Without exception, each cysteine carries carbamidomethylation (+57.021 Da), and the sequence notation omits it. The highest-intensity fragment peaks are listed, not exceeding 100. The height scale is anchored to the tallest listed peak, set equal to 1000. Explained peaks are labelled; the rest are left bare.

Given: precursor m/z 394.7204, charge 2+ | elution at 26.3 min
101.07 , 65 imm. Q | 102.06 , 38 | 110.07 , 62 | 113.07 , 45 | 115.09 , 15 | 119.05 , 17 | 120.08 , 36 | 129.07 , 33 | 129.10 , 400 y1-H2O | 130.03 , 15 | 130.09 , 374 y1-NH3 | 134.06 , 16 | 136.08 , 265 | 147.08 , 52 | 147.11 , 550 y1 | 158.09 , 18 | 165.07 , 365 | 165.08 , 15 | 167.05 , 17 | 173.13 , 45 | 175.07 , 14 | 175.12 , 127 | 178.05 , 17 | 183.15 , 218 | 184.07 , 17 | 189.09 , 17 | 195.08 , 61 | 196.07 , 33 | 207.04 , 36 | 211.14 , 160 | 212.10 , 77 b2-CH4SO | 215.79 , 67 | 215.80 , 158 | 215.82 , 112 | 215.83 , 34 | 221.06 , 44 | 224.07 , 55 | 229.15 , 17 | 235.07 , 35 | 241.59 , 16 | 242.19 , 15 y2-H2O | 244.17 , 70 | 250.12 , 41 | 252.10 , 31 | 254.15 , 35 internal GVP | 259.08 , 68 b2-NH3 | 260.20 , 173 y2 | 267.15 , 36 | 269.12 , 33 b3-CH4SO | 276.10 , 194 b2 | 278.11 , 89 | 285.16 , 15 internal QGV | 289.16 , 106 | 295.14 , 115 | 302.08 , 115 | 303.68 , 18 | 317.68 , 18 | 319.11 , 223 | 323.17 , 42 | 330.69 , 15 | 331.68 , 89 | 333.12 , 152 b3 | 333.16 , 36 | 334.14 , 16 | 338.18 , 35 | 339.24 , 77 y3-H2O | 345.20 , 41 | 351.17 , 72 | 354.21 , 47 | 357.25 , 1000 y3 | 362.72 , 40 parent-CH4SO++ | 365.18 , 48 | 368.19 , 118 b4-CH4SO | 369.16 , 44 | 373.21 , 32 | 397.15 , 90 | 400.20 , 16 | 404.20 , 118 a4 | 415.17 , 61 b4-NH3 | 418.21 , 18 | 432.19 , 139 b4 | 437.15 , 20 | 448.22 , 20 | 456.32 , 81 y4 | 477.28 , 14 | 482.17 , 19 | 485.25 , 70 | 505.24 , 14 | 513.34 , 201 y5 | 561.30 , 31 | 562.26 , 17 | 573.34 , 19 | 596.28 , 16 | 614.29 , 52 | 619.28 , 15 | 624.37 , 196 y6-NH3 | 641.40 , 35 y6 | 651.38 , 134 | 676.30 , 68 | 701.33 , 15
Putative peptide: M[Oxidation]QGVPLK
ID confidence: confident
Calculated mass: 787.4262 Da
Matched intensity: 49%
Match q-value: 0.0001
Protein: DNA-binding protein SATB1 (SATB1, Q01826)
Location: 52-58
Protein's organism: Homo sapiens
Precursor neutral mass: 787.426 Da
Stretches of unproven order: none

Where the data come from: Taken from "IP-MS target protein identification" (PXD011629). Sample details: material: SDS-PAGE gel band of immunoprecipitate; treatment: immunoprecipitation with monoclonal antibody; extract: antibody pull-down, in-gel digest. The peptides result from digestion with trypsin. Fragmented by HCD.